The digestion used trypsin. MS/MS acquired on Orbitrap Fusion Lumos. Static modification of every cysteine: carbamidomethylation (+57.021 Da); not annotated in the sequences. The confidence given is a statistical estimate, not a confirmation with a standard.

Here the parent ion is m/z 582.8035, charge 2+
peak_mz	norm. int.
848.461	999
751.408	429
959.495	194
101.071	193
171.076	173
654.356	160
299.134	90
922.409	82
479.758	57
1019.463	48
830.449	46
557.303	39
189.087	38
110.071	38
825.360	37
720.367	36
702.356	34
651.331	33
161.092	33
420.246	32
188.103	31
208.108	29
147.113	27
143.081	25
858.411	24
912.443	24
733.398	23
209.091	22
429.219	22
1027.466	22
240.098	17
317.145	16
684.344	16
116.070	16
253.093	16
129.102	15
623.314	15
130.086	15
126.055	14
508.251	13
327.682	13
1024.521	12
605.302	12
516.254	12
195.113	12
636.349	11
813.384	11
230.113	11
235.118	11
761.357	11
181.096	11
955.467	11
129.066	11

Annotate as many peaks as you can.
101.071: immonium Q, 110.071: immonium H, 129.102: y1-H2O, 130.086: y1-NH3, 147.113: y1, 161.092: a2, 171.076: b2-H2O, 189.087: b2, 195.113: PP internal, 230.113: TQ internal, 235.118: PH internal, 299.134: b3-H2O, 317.145: b3, 327.682: y6 2+, 420.246: y4, 479.758: y9-H2O 2+, 508.251: PHSSV internal, 516.254: PPPHS internal, 557.303: y5, 605.302: PPHSSV internal, 636.349: y6-H2O, 654.356: y6, 733.398: y7-H2O, 751.408: y7, 830.449: y8-H2O, 848.461: y8, 959.495: y9-NH3

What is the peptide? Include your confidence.
STQPPPHSSVK
Posterior probability: 0.99

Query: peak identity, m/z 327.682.
The identity of the m/z 327.682 peak is y6 2+: the last 6 residues (PHSSVK), charge 2+.